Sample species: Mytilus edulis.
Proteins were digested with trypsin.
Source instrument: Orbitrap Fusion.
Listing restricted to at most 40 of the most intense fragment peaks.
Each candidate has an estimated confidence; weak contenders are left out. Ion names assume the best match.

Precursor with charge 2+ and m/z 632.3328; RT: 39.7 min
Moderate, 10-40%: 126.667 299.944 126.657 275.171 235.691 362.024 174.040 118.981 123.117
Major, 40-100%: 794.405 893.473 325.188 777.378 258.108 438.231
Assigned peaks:
- 275.17: y2
- 438.23: y3
- 794.41: y6
- 893.47: y7
- 258.11: b3
- 777.38: y6-NH3
Sequences that fit: {"EGALVQEVYQK": "99%"}
PTMs: none
Molecular formula: C56H90N14O19
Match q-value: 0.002